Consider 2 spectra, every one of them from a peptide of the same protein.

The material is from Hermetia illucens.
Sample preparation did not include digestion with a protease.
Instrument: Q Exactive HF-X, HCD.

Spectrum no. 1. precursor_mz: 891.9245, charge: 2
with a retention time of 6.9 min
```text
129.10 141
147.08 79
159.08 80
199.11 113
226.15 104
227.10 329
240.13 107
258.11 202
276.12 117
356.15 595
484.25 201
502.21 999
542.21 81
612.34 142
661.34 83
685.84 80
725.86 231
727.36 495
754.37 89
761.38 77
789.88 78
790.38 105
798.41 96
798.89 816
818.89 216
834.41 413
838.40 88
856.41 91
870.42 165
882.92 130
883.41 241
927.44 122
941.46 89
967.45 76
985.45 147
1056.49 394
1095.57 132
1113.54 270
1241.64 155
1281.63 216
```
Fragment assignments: y1 147.08; y2 276.12; y4 502.21; y6 727.36; y7 856.41; y8 985.45; y9 1113.54; y10 1241.64; y11^2 685.84; y13^2 798.89; y14^2 834.41; b5 542.21; b7 798.41; b8 927.44; b9 1056.49; b11 1281.63; b13^2 754.37; b14^2 818.89; y2-18 258.11; y7-18 838.40; y13-18^2 789.88; y13-17^2 790.38; a2 159.08; prec-18^2 882.92; prec-17^2 883.41; int PE-28 199.11; int PK 226.15; int PE 227.10; int PEE 356.15; int PEEKK 612.34
Call: DAPEEKKEEPKPEEQ, 99%

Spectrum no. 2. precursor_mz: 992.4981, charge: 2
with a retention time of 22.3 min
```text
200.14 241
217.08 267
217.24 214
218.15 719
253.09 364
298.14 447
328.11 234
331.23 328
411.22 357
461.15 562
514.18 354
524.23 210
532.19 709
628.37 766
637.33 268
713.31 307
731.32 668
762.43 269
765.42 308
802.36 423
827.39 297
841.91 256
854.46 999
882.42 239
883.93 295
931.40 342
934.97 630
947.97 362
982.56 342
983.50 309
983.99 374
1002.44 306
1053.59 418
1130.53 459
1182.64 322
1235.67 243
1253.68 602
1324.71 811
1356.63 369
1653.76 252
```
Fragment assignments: y2 218.15; y3 331.23; y6 628.37; y8 854.46; y9 982.56; y10 1053.59; y11 1182.64; y12 1253.68; y13 1324.71; y15^2 762.43; b2 217.08; b4 461.15; b5 532.19; b7 731.32; b8 802.36; b9 931.40; b10 1002.44; b11 1130.53; b13 1356.63; b16 1653.76; b16^2 827.39; b17^2 883.93; b18^2 947.97; y2-18 200.14; y12-18 1235.67; b3-18 328.11; b5-18 514.18; b7-18 713.31; prec-17^2 983.99; int EPA 298.14; int PAEI 411.22; int PEPAE 524.23
Call: DTEDAKAAEAKPEPAEIKA, 99%

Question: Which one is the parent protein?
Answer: Uncharacterized protein (HERILL_LOCUS12798, A0A7R8YZB4).

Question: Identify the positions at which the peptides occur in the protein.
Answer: DAPEEKKEEPKPEEQ (152-166), DTEDAKAAEAKPEPAEIKA (229-247).

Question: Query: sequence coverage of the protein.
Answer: Out of 382 residues, 34; that is 9%.